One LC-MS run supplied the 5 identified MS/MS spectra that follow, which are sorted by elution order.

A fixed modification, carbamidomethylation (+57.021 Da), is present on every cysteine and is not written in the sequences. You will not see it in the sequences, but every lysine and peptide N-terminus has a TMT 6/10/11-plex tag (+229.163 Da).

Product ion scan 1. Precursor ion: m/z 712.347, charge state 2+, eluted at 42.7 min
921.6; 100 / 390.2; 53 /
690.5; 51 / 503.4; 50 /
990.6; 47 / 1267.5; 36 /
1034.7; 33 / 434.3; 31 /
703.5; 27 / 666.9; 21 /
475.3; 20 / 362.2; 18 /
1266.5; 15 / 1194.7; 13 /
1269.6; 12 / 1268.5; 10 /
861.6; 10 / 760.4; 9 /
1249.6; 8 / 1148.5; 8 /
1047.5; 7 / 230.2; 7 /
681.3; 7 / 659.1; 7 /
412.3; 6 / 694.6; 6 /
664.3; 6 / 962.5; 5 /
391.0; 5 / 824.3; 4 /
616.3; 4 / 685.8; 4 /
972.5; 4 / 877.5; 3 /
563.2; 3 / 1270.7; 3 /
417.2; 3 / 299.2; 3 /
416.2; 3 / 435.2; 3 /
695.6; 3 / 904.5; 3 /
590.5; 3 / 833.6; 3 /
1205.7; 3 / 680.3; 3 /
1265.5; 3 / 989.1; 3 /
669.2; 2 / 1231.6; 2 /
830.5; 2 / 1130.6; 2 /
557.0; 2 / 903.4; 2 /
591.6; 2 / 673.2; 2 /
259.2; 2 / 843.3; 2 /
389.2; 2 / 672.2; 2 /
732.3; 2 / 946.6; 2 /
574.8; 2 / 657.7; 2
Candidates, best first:
1. CLPCTEGTTR (near certain)
Molecular formula: C54[13C]4H99N16[15N]O20S2 | Intensity explained: 65% | Bonds covered: 9 of 9 | Neutral mass: 1422.679 Da | Peptide ends: one end was not made by the enzyme
Ions assigned:
921.6; 100 (y8) / 390.2; 53 (b1) /
690.5; 51 (n/a) / 503.4; 50 (b2) /
990.6; 47 (b6) / 1267.5; 36 (n/a) /
1034.7; 33 (y9) / 434.3; 31 (y4) /
703.5; 27 (prec-H2O++) / 666.9; 21 (n/a) /
475.3; 20 (a2) / 362.2; 18 (a1) /
1266.5; 15 (n/a) / 1194.7; 13 (n/a) /
1269.6; 12 (n/a) / 1268.5; 10 (n/a) /
861.6; 10 (b5) / 760.4; 9 (b4) /
1249.6; 8 (b9) / 1148.5; 8 (b8) /
1047.5; 7 (b7) / 230.2; 7 (n/a) /
681.3; 7 (n/a) / 659.1; 7 (n/a) /
412.3; 6 (n/a) / 694.6; 6 (n/a) /
664.3; 6 (y6) / 962.5; 5 (a6) /
391.0; 5 (b1 iso1) / 824.3; 4 (y7) /
616.3; 4 (n/a) / 685.8; 4 (n/a) /
972.5; 4 (b6-H2O) / 877.5; 3 (n/a) /
563.2; 3 (y5) / 1270.7; 3 (n/a) /
417.2; 3 (y4-NH3) / 299.2; 3 (n/a) /
416.2; 3 (y4-H2O) / 435.2; 3 (y4 iso1) /
695.6; 3 (n/a) / 904.5; 3 (y8-NH3) /
590.5; 3 (n/a) / 833.6; 3 (a5) /
1205.7; 3 (n/a) / 680.3; 3 (n/a) /
1265.5; 3 (n/a) / 989.1; 3 (n/a) /
669.2; 2 (n/a) / 1231.6; 2 (b9-H2O) /
830.5; 2 (n/a) / 1130.6; 2 (b8-H2O) /
557.0; 2 (n/a) / 903.4; 2 (y8-H2O) /
591.6; 2 (n/a) / 673.2; 2 (n/a) /
259.2; 2 (y2-NH3) / 843.3; 2 (n/a) /
389.2; 2 (n/a) / 672.2; 2 (n/a) /
732.3; 2 (n/a) / 946.6; 2 (n/a) /
574.8; 2 (n/a) / 657.7; 2 (n/a)

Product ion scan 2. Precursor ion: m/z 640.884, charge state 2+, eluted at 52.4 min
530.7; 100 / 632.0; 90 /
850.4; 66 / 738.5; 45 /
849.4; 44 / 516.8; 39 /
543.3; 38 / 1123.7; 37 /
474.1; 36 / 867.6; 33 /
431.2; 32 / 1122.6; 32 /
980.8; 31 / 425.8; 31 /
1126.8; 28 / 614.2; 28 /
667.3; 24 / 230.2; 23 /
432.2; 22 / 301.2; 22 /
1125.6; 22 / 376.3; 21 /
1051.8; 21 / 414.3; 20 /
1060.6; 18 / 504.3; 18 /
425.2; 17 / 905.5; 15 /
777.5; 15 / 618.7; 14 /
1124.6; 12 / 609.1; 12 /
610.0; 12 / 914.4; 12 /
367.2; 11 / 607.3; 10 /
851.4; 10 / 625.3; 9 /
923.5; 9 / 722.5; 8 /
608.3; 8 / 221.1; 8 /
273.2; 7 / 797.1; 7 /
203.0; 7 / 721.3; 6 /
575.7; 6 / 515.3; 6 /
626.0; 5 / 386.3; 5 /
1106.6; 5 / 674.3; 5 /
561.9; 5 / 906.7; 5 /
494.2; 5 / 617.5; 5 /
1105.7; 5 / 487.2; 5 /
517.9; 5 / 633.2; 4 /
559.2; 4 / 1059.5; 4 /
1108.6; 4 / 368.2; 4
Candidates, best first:
1. ALEAYQK (near certain)
Molecular formula: C53[13C]8H99N11[15N]2O16 | Intensity explained: 39% | Bonds covered: 6 of 6 | Neutral mass: 1279.753 Da | Peptide ends: one end was not made by the enzyme
Ions assigned:
530.7; 100 (n/a) / 632.0; 90 (prec-H2O++) /
850.4; 66 (y5-NH3) / 738.5; 45 (y4) /
849.4; 44 (n/a) / 516.8; 39 (n/a) /
543.3; 38 (b3) / 1123.7; 37 (n/a) /
474.1; 36 (n/a) / 867.6; 33 (y5) /
431.2; 32 (n/a) / 1122.6; 32 (n/a) /
980.8; 31 (n/a) / 425.8; 31 (n/a) /
1126.8; 28 (n/a) / 614.2; 28 (b4) /
667.3; 24 (y3) / 230.2; 23 (n/a) /
432.2; 22 (n/a) / 301.2; 22 (b1) /
1125.6; 22 (n/a) / 376.3; 21 (y1) /
1051.8; 21 (n/a) / 414.3; 20 (b2) /
1060.6; 18 (n/a) / 504.3; 18 (y2) /
425.2; 17 (n/a) / 905.5; 15 (b6) /
777.5; 15 (b5) / 618.7; 14 (n/a) /
1124.6; 12 (n/a) / 609.1; 12 (n/a) /
610.0; 12 (n/a) / 914.4; 12 (n/a) /
367.2; 11 (n/a) / 607.3; 10 (n/a) /
851.4; 10 (y5-NH3 iso1) / 625.3; 9 (n/a) /
923.5; 9 (n/a) / 722.5; 8 (n/a) /
608.3; 8 (n/a) / 221.1; 8 (n/a) /
273.2; 7 (a1) / 797.1; 7 (n/a) /
203.0; 7 (n/a) / 721.3; 6 (n/a) /
575.7; 6 (n/a) / 515.3; 6 (a3) /
626.0; 5 (n/a) / 386.3; 5 (a2) /
1106.6; 5 (n/a) / 674.3; 5 (n/a) /
561.9; 5 (n/a) / 906.7; 5 (n/a) /
494.2; 5 (n/a) / 617.5; 5 (n/a) /
1105.7; 5 (n/a) / 487.2; 5 (y2-NH3) /
517.9; 5 (n/a) / 633.2; 4 (n/a) /
559.2; 4 (n/a) / 1059.5; 4 (n/a) /
1108.6; 4 (n/a) / 368.2; 4 (n/a)

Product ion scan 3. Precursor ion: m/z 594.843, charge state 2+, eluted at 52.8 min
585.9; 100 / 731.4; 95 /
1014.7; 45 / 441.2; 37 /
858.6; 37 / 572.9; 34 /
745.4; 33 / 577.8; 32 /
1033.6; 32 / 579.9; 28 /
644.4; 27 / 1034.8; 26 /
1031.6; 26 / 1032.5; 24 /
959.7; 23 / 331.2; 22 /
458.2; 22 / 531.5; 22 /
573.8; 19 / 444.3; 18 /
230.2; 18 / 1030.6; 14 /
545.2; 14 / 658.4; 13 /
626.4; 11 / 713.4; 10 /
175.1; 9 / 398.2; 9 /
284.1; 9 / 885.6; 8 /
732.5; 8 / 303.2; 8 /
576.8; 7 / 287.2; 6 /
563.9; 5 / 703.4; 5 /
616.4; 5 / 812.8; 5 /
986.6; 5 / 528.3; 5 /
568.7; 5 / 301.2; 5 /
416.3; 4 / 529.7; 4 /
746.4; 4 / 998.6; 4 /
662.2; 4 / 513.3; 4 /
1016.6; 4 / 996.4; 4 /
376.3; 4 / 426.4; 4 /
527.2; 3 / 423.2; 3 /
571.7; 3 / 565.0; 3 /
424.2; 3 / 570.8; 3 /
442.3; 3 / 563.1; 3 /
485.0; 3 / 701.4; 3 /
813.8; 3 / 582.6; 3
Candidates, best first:
1. TLSLSPGER (near certain)
Molecular formula: C48[13C]4H90N13[15N]O17 | Intensity explained: 60% | Bonds covered: 7 of 8 | Neutral mass: 1187.671 Da | Peptide ends: one end was not made by the enzyme
Ions assigned:
585.9; 100 (prec-H2O++) / 731.4; 95 (b5) /
1014.7; 45 (b8) / 441.2; 37 (y4-NH3) /
858.6; 37 (y8) / 572.9; 34 (n/a) /
745.4; 33 (y7) / 577.8; 32 (n/a) /
1033.6; 32 (n/a) / 579.9; 28 (n/a) /
644.4; 27 (b4) / 1034.8; 26 (n/a) /
1031.6; 26 (n/a) / 1032.5; 24 (n/a) /
959.7; 23 (n/a) / 331.2; 22 (b1) /
458.2; 22 (y4) / 531.5; 22 (b3) /
573.8; 19 (n/a) / 444.3; 18 (b2) /
230.2; 18 (n/a) / 1030.6; 14 (n/a) /
545.2; 14 (y5) / 658.4; 13 (y6) /
626.4; 11 (b4-H2O) / 713.4; 10 (b5-H2O) /
175.1; 9 (y1) / 398.2; 9 (n/a) /
284.1; 9 (n/a) / 885.6; 8 (b7) /
732.5; 8 (b5 iso1) / 303.2; 8 (a1) /
576.8; 7 (n/a) / 287.2; 6 (y2-NH3) /
563.9; 5 (n/a) / 703.4; 5 (n/a) /
616.4; 5 (n/a) / 812.8; 5 (n/a) /
986.6; 5 (a8) / 528.3; 5 (y5-NH3) /
568.7; 5 (n/a) / 301.2; 5 (n/a) /
416.3; 4 (a2) / 529.7; 4 (n/a) /
746.4; 4 (y7 iso1) / 998.6; 4 (n/a) /
662.2; 4 (n/a) / 513.3; 4 (b3-H2O) /
1016.6; 4 (n/a) / 996.4; 4 (n/a) /
376.3; 4 (n/a) / 426.4; 4 (b2-H2O) /
527.2; 3 (y5-H2O) / 423.2; 3 (n/a) /
571.7; 3 (n/a) / 565.0; 3 (n/a) /
424.2; 3 (n/a) / 570.8; 3 (n/a) /
442.3; 3 (y4-NH3 iso1) / 563.1; 3 (n/a) /
485.0; 3 (n/a) / 701.4; 3 (n/a) /
813.8; 3 (n/a) / 582.6; 3 (n/a)

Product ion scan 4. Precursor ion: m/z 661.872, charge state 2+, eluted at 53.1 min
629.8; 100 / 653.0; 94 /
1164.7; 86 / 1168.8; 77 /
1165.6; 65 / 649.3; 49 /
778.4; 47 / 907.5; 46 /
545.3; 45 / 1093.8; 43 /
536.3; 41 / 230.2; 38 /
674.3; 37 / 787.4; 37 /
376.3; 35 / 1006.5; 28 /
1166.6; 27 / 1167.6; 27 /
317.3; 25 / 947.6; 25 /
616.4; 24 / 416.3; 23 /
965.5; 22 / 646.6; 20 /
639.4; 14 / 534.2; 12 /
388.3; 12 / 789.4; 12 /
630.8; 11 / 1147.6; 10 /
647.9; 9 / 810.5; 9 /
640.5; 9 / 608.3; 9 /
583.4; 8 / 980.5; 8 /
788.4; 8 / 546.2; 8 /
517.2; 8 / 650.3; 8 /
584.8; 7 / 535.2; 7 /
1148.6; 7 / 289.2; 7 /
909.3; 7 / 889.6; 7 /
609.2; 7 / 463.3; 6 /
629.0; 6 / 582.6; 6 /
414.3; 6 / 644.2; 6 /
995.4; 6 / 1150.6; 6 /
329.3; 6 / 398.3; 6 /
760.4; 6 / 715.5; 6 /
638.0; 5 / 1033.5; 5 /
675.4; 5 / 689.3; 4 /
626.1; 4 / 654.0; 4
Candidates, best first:
1. SVEELCK (near certain)
Molecular formula: C51[13C]8H101N11[15N]2O18S | Intensity explained: 44% | Bonds covered: 6 of 6 | Neutral mass: 1321.729 Da | Peptide ends: one end was not made by the enzyme
Ions assigned:
629.8; 100 (n/a) / 653.0; 94 (prec-H2O++) /
1164.7; 86 (n/a) / 1168.8; 77 (n/a) /
1165.6; 65 (n/a) / 649.3; 49 (y3) /
778.4; 47 (y4) / 907.5; 46 (y5) /
545.3; 45 (b3) / 1093.8; 43 (n/a) /
536.3; 41 (y2) / 230.2; 38 (n/a) /
674.3; 37 (b4) / 787.4; 37 (b5) /
376.3; 35 (y1) / 1006.5; 28 (y6) /
1166.6; 27 (n/a) / 1167.6; 27 (n/a) /
317.3; 25 (b1) / 947.6; 25 (b6) /
616.4; 24 (n/a) / 416.3; 23 (b2) /
965.5; 22 (n/a) / 646.6; 20 (n/a) /
639.4; 14 (n/a) / 534.2; 12 (n/a) /
388.3; 12 (a2) / 789.4; 12 (n/a) /
630.8; 11 (n/a) / 1147.6; 10 (n/a) /
647.9; 9 (n/a) / 810.5; 9 (n/a) /
640.5; 9 (n/a) / 608.3; 9 (n/a) /
583.4; 8 (n/a) / 980.5; 8 (n/a) /
788.4; 8 (b5 iso1) / 546.2; 8 (b3 iso1) /
517.2; 8 (a3) / 650.3; 8 (y3 iso1) /
584.8; 7 (n/a) / 535.2; 7 (n/a) /
1148.6; 7 (n/a) / 289.2; 7 (a1) /
909.3; 7 (n/a) / 889.6; 7 (n/a) /
609.2; 7 (n/a) / 463.3; 6 (n/a) /
629.0; 6 (n/a) / 582.6; 6 (n/a) /
414.3; 6 (n/a) / 644.2; 6 (n/a) /
995.4; 6 (n/a) / 1150.6; 6 (n/a) /
329.3; 6 (n/a) / 398.3; 6 (b2-H2O) /
760.4; 6 (y4-H2O) / 715.5; 6 (n/a) /
638.0; 5 (n/a) / 1033.5; 5 (n/a) /
675.4; 5 (b4 iso1) / 689.3; 4 (n/a) /
626.1; 4 (n/a) / 654.0; 4 (n/a)

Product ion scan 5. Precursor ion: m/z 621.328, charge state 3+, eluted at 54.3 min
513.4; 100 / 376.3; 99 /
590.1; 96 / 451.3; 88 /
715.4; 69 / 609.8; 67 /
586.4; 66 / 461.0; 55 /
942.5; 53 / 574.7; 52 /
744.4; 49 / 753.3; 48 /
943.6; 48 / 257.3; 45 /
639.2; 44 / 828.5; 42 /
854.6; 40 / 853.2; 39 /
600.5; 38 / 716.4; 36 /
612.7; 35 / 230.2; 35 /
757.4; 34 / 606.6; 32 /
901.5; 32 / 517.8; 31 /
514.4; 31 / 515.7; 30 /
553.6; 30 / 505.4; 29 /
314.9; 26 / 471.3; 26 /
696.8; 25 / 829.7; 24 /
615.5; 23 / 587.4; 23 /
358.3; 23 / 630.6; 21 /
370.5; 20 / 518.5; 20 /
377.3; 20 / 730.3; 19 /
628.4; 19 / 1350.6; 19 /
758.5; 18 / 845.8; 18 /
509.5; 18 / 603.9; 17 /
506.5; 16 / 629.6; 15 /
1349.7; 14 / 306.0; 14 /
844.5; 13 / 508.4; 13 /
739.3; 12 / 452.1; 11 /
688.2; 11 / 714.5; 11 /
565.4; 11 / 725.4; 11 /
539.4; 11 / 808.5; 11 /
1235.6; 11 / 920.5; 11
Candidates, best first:
1. QLN(deam)EINYEDHK (near certain)
Molecular formula: C76[13C]8H130N18[15N]2O27 | Intensity explained: 52% | Bonds covered: 10 of 10 | Neutral mass: 1860.962 Da
Ions assigned:
513.4; 100 (y2) / 376.3; 99 (y1) /
590.1; 96 (n/a) / 451.3; 88 (n/a) /
715.4; 69 (b4) / 609.8; 67 (n/a) /
586.4; 66 (b3) / 461.0; 55 (y5++) /
942.5; 53 (b6) / 574.7; 52 (y7++) /
744.4; 49 (n/a) / 753.3; 48 (y10++) /
943.6; 48 (n/a) / 257.3; 45 (y2++) /
639.2; 44 (y8++) / 828.5; 42 (b5) /
854.6; 40 (n/a) / 853.2; 39 (n/a) /
600.5; 38 (n/a) / 716.4; 36 (b4 iso1) /
612.7; 35 (n/a) / 230.2; 35 (n/a) /
757.4; 34 (y4) / 606.6; 32 (n/a) /
901.5; 32 (n/a) / 517.8; 31 (y6++) /
514.4; 31 (y2 iso1) / 515.7; 30 (n/a) /
553.6; 30 (b7++) / 505.4; 29 (n/a) /
314.9; 26 (y3++) / 471.3; 26 (b2) /
696.8; 25 (y9++) / 829.7; 24 (n/a) /
615.5; 23 (prec-H2O+++) / 587.4; 23 (b3 iso1) /
358.3; 23 (b1) / 630.6; 21 (n/a) /
370.5; 20 (n/a) / 518.5; 20 (n/a) /
377.3; 20 (y1 iso1) / 730.3; 19 (n/a) /
628.4; 19 (y3) / 1350.6; 19 (n/a) /
758.5; 18 (y4 iso1) / 845.8; 18 (n/a) /
509.5; 18 (n/a) / 603.9; 17 (n/a) /
506.5; 16 (n/a) / 629.6; 15 (n/a) /
1349.7; 14 (b9) / 306.0; 14 (n/a) /
844.5; 13 (n/a) / 508.4; 13 (n/a) /
739.3; 12 (y4-H2O) / 452.1; 11 (n/a) /
688.2; 11 (n/a) / 714.5; 11 (n/a) /
565.4; 11 (y7-H2O++) / 725.4; 11 (n/a) /
539.4; 11 (n/a) / 808.5; 11 (n/a) /
1235.6; 11 (n/a) / 920.5; 11 (y5)

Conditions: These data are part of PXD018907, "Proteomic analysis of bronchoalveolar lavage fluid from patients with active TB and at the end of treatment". The sample analysed here came from Homo sapiens. The sample: material: bronchoalveolar lavage fluid supernatant; mixed groups: active TB pretreatment and end of treatment in one TMT set; extract: albumin and IgG depleted, C18 StageTip fractionated peptides; fraction: fraction 3. Cleaved with trypsin. MS2 spectra: CID, acquired on Orbitrap Fusion Lumos. The fragment scans are low resolution (about ±0.5 m/z).